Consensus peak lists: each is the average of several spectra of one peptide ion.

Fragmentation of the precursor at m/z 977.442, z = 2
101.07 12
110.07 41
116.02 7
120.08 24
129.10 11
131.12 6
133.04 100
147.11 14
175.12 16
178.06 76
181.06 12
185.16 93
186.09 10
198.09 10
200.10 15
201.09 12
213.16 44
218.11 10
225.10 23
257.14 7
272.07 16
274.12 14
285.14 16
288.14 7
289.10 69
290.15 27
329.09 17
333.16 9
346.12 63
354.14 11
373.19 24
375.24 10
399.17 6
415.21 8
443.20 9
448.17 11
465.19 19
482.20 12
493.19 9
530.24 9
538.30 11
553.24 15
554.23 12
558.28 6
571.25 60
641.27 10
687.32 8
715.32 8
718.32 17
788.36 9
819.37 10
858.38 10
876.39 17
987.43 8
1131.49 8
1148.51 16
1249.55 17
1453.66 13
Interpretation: VIC[Carbamidomethyl]QGFTGSQGTFHSEQA
Certainty: 0.99
Cleavages seen: 11 of 17
Protein: Succinate--CoA ligase [ADP-forming] subunit alpha (sucD, P0AGE9)
Assignments: 218.11 [y2 +QA], 571.25 [y5 +HSE], 718.32 [y6 +F], 819.37 [y7 +T], 876.39 [y8 +G], 1148.51 [y11 +GSQ], 1249.55 [y12 +T], 1453.66 [y14 +GF], 213.16 [b2 +VI], 373.19 [b3 +C[Carbamidomethyl]], 558.28 [b5 +QG], 200.10 [y2-18], 201.09 [y2-17], 553.24 [y5-18], 858.38 [y8-18], 987.43 [y9-17], 1131.49 [y11-17], 687.32 [b6-18], 185.16 [a2], 186.09 [int QG], 225.10 [int HS], 257.14 [int FH-28], 274.12 [int IC[Carbamidomethyl]], 285.14 [int FH], 289.10 [int C[Carbamidomethyl]Q], 333.16 [int QGF], 346.12 [int C[Carbamidomethyl]QG], 354.14 [int HSE], 443.20 [int GTFH], 482.20 [int HSEQ], 493.19 [int C[Carbamidomethyl]QGF], 101.07 [Imm-Q], 110.07 [Imm-H], 120.08 [Imm-F], 133.04 [Imm-C(cam)]

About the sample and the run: The sample originates from Escherichia coli. Fragmentation was done with HCD.